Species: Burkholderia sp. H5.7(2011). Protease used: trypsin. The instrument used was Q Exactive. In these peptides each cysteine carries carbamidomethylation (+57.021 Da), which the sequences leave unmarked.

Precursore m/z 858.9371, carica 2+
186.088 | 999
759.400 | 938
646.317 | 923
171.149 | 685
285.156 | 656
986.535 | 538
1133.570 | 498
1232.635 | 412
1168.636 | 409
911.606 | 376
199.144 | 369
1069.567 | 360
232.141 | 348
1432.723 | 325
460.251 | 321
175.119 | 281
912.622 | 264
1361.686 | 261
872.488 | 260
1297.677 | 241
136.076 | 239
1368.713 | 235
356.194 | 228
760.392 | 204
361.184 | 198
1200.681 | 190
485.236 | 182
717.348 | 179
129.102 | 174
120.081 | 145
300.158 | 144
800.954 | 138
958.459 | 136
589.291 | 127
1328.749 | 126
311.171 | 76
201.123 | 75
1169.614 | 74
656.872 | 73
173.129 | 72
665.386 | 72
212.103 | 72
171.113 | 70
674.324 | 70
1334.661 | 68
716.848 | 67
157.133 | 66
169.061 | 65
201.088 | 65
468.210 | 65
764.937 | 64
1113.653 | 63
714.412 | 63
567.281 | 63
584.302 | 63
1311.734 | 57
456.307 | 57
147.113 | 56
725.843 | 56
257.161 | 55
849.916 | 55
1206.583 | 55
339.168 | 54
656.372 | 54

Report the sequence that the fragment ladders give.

Charge 2+ and m/z 858.9371 put the neutral mass of the precursor at 1715.860 Da.

y series, read from the C-terminus, starting from water plus a proton (19.018):
y1 175.119: +156.101 = R
y2 232.141: +57.022 = G
y3 361.184: +129.043 = E
y4 460.251: +99.067 = V
y5 589.291: +129.040 = E
y6 646.317: +57.026 = G
y7 759.400: +113.083 = L/I
y8 872.488: +113.088 = L/I
y9 986.535: +114.047 = N
y10 1133.570: +147.035 = M(+15.99)
y11 1232.635: +99.065 = V
y12 1361.686: +129.051 = E
y13 1432.723: +71.037 = A
Step from the final y ion to the whole peptide (MH+): 284.14 = tentatively F + H, or Q + R, order unknown

b-ion ladder, read starting at the N-terminus, from a single proton (1.007):
b2 186.088: +185.081 = tentatively A + N, or G + Q, order unknown
b3 285.156: +99.068 = V
b4 356.194: +71.038 = A
b5 485.236: +129.042 = E
b6 584.302: +99.066 = V
b? 958.459: +374.157 = an unresolved gap

Partial sequence: [185.081]VAEVM[Oxidation]NLLGEVEGR. Mass does not tell L from I, so L stands for either.

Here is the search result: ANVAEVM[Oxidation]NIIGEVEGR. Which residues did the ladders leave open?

The gap of 185.081 is AN, calculated 185.080.
Whole peptide: calculated 1715.851 Da, measured 1715.860.

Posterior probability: 99%
Interpreted peaks: 169.061 is b2-17; 171.113 is int. VA; 175.119 is y1; 186.088 is b2; 201.088 is int. AE; 232.141 is y2; 257.161 is a3; 285.156 is b3; 300.158 is int. VAE; 339.168 is b4-17; 356.194 is b4; 361.184 is y3; 460.251 is y4; 468.210 is b5-17; 485.236 is b5; 567.281 is y10^2+; 584.302 is b6; 589.291 is y5; 646.317 is y6; 716.848 is y13^2+; 759.400 is y7; 849.916 is precursor-18^2+; 872.488 is y8; 958.459 is b9; 986.535 is y9; 1069.567 is y10-64; 1133.570 is y10; 1168.636 is y11-64; 1232.635 is y11; 1297.677 is y12-64; 1361.686 is y12; 1368.713 is y13-64; 1432.723 is y13